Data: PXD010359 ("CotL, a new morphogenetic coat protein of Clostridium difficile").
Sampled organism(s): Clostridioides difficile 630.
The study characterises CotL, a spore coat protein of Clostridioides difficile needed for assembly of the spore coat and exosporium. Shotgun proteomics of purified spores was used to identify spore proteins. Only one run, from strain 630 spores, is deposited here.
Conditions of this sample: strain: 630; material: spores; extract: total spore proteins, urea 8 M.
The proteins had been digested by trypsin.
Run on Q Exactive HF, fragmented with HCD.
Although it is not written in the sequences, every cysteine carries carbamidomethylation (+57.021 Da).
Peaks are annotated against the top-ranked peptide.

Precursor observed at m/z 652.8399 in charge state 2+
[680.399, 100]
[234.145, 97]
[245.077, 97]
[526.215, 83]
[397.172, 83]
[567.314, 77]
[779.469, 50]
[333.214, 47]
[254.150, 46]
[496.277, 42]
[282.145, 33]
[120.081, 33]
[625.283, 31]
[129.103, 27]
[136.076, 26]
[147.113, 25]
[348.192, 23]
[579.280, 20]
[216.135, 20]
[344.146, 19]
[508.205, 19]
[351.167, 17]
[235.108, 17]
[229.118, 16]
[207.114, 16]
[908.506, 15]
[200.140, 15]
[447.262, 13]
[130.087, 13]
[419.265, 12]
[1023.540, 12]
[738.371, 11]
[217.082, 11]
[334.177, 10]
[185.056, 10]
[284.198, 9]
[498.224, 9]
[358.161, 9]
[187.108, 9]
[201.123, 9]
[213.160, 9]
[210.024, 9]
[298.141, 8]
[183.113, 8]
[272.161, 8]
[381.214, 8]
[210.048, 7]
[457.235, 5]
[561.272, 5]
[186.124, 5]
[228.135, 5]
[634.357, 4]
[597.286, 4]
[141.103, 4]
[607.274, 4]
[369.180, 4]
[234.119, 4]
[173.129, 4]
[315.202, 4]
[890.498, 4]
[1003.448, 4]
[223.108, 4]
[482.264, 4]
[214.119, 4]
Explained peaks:
| m/z | ion |
|---|---|
| 147.11 | y1+ +K |
| 234.15 | y2+ +S |
| 333.21 | y3+ +V |
| 496.28 | y4+ +Y |
| 567.31 | y5+ +A |
| 680.40 | y6+ +I |
| 779.47 | y7+ +V |
| 908.51 | y8+ +E |
| 1023.54 | y9+ +D |
| 282.15 | b3+ +(-17.03)-QGI |
| 397.17 | b4+ +D |
| 526.22 | b5+ +E |
| 625.28 | b6+ +V |
| 738.37 | b7+ +I |
| 129.10 | y1-H2O+ |
| 130.09 | y1-NH3+ |
| 216.14 | y2-H2O+ |
| 315.20 | y3-H2O+ |
| 890.50 | y8-H2O+ |
| 508.21 | b5-H2O+ |
| 607.27 | b6-H2O+ |
| 254.15 | a3+ |
| 369.18 | a4+ |
| 498.22 | a5+ |
| 597.29 | a6+ |
| 187.11 | int(VS) |
| 201.12 | int(ID-CO) |
| 207.11 | int(AY-CO) |
| 213.16 | int(VI) |
| 217.08 | int(DE-CO) |
| 229.12 | int(ID) |
| 235.11 | int(AY) |
| 245.08 | int(DE) |
| 284.20 | int(VIA) |
| 334.18 | int(AYV) |
| 344.15 | int(DEV) |
| 348.19 | int(IAY) |
| 358.16 | int(IDE) |
| 447.26 | int(VIAY) |
| 136.08 | imm(Y) |
First choice: (-17.03)-QGIDEVIAYVSK 0.99
Precursor error: -0.6 ppm
Cleavages seen: 9 of 11
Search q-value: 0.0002
From protein: GTPase Obg (obg, Q18B27)
Protein's organism: Clostridioides difficile
Measured neutral mass: 1303.665 Da
Stretches of unproven order: Q1-I3